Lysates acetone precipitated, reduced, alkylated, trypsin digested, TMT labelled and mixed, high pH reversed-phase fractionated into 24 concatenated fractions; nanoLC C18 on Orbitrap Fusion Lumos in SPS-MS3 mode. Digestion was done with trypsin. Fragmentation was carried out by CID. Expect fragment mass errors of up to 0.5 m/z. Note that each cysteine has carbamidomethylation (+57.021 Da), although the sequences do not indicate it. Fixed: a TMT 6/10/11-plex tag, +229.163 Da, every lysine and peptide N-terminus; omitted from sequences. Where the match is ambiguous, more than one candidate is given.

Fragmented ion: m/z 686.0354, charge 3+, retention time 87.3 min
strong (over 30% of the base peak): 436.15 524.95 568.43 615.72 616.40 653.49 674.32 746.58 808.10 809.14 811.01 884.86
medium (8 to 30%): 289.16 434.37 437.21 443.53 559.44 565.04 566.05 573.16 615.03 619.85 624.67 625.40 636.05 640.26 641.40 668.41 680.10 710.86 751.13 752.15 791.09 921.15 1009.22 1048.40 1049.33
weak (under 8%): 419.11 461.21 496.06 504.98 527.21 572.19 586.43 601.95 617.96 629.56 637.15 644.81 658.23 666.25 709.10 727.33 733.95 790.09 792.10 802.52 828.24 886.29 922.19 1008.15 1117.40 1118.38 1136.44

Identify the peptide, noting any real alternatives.
  ALLISTGYSLGDAEFNR [0.99]

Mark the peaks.
  289.16 y_2
  419.11 y_3-NH3
  436.15 y_3
  437.21 y_3 M+1
  461.21 y_8^2
  524.95 b_8^2
  527.21 b_3
  565.04 y_4
  566.05 y_4 M+1
  568.43 b_9^2
  586.43 y_10^2
  615.03 y_11^2
  615.72 b_10-H2O^2
  624.67 b_10^2
  636.05 y_5
  637.15 y_5 M+1
  640.26 b_4
  641.40 b_4 M+1
  653.49 b_11^2
  680.10 precursor-H2O^3
  710.86 b_12^2
  727.33 b_5
  746.58 b_13^2
  751.13 y_6
  752.15 y_6 M+1
  790.09 y_7-H2O
  791.09 y_7-NH3
  792.10 y_7-NH3 M+1
  808.10 y_7
  809.14 y_7 M+1
  811.01 b_14^2
  828.24 b_6
  884.86 b_15^2
  921.15 y_8
  922.19 y_8 M+1
  1008.15 y_9
  1048.40 b_8
  1049.33 b_8 M+1
  1117.40 b_9-H2O
  1118.38 b_9-H2O M+1

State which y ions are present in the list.
y2, y3, y4, y5, y6, y7, y8, y9, y10 and y11.

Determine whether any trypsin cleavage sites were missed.
No site was missed.